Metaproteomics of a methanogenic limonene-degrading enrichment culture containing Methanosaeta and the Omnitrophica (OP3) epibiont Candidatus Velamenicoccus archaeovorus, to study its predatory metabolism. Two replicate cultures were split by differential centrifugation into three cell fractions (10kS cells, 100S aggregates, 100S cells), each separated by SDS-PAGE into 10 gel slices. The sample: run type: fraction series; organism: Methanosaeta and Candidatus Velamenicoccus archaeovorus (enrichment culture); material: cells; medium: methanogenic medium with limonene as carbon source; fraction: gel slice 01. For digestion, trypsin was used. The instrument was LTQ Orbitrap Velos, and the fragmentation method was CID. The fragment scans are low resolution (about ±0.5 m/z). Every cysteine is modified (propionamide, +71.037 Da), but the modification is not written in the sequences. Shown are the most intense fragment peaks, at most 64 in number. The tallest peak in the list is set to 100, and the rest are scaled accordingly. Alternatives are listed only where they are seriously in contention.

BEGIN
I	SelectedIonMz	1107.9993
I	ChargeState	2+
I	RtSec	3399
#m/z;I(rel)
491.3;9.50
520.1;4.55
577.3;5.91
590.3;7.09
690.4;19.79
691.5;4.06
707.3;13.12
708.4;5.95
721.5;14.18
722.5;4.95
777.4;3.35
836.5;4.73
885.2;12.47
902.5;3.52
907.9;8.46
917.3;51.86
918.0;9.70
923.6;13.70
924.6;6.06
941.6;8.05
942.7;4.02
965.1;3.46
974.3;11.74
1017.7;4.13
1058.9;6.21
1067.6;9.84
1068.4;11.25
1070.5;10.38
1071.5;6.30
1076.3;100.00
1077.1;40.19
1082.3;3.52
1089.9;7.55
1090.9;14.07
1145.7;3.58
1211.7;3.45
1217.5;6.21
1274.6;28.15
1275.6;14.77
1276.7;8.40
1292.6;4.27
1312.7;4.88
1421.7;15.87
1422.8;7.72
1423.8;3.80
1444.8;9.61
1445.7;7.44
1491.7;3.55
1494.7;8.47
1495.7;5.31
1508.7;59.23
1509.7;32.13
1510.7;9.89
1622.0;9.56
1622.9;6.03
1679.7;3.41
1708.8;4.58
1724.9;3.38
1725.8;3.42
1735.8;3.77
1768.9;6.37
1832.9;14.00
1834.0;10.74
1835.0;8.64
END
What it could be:
  GPNNPGGISFGFM(ox)SDMVQTSR, very strong
Mods: oxidation on M13
Formula: C93H143N27O32S2
Precursor mass error: +0.3 ppm
Intensity explained: 57%
Observed mass: 2213.984 Da
Residues whose order the peaks leave open: G1-N3, Q18-R21
Ion assignments: 1508.7 (y13); 917.3 (y17++); 1509.7 (y13 isotope); 1274.6 (y11); 690.4 (b8-NH3); 1421.7 (y12); 721.5 (y6); 1832.9 (y17); 923.6 (y8); 707.3 (b8); 974.3 (y18++); 1834.0 (y17 isotope); 1070.5 (y9); 1622.0 (y14); 491.3 (y4); 1494.7 (b15); 941.6 (b10); 1422.8 (y12 isotope); 590.3 (y5); 1071.5 (y9 isotope); 1217.5 (y10); 1622.9 (y14 isotope); 708.4 (b8 isotope); 577.3 (b7-NH3); 1495.7 (b15 isotope); 722.5 (y6 isotope); 836.5 (y7); 1292.6 (b13); 691.5 (b8-NH3 isotope); 942.7 (b10 isotope); 1735.8 (y16); 1145.7 (b12); 1491.7 (y13-NH3); 965.1 (y18-H2O++); 1725.8 (b17 isotope); 1724.9 (b17); 777.4 (b9-NH3)